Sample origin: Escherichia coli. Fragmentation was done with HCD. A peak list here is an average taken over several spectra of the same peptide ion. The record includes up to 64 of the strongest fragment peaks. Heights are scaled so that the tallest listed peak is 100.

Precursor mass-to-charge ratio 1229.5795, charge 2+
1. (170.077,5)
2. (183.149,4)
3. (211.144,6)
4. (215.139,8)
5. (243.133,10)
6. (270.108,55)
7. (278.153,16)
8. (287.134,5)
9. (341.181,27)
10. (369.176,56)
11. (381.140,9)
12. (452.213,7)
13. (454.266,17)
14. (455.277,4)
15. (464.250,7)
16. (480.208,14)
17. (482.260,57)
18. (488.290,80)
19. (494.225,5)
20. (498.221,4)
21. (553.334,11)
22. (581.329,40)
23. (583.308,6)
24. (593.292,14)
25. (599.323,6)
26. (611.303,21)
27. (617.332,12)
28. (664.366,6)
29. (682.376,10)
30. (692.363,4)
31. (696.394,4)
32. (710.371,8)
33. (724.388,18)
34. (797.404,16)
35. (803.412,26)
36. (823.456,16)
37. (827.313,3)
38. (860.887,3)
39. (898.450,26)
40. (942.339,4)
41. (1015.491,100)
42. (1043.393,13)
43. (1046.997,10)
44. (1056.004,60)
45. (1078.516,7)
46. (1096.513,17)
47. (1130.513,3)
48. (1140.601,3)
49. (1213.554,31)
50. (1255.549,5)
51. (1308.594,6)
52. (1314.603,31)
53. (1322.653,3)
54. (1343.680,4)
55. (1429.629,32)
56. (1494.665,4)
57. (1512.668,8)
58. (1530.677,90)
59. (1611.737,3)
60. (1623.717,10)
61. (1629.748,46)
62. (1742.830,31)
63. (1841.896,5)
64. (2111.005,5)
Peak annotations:
* 278.153 = y2
* 488.290 = y4
* 617.332 = y5
* 803.412 = y6
* 1015.491 = y8
* 1130.513 = y9
* 243.133 = b2
* 611.303 = b6
* 724.388 = b7
* 823.456 = b8
* 599.323 = y5-H2O
* 494.225 = b5-H2O
* 593.292 = b6-H2O
* 215.139 = a2
* 583.308 = a6
* 696.394 = a7
* 270.108 = int(PGD)
* 369.176 = int(PGDV)
* 482.260 = int(PGDVL)
* 581.329 = int(PGDVLV)
Likeliest peptide: IEPGDVLVTDMT(+57.02)DPDWEPIMK - confident
PTMs: carbamidomethylation on T12 | Chemical formula: C108H168N24O37S2 | Matched intensity: 47% | From protein: Phosphoenolpyruvate synthase (ppsA, P23538) | Protein positions: 386-406 | Residues the ladder does not order: I1-E2, P3-V6, T9-T12, P14-D15, P18-I19, M20-K21